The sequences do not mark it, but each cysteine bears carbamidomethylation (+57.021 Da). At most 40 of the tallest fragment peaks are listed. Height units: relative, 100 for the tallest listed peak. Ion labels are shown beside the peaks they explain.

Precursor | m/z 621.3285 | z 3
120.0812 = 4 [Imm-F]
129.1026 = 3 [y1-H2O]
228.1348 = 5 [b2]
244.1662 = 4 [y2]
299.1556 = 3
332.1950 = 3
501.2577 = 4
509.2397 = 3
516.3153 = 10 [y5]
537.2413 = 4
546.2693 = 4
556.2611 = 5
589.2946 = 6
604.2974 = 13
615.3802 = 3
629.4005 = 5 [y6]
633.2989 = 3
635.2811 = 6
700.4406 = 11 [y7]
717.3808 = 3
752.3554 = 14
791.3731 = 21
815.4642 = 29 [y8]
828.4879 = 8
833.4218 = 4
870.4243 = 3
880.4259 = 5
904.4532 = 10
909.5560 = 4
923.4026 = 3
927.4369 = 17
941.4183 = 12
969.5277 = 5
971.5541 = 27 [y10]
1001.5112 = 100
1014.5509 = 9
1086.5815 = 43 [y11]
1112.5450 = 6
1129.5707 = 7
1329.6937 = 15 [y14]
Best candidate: VQASFGSVDGVDALSGKPK
How sure: secure, 99%
Mods: none; Formula: C81H132N22O28; Theoretical neutral mass: 1860.9581 Da; Mass error: +3.0 ppm; Taxon: Toxoplasma gondii; Neutral mass: 1860.964 Da; Order not fixed by the main ion series: V1-Q2, A3-F5, G6-V8, G10-V11, S15-K17, P18-K19

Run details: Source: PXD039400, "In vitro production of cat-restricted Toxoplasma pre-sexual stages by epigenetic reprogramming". Species in the dataset: Homo sapiens and Toxoplasma gondii RH. Protein cleavage by trypsin. Spectrometer: Q Exactive HF.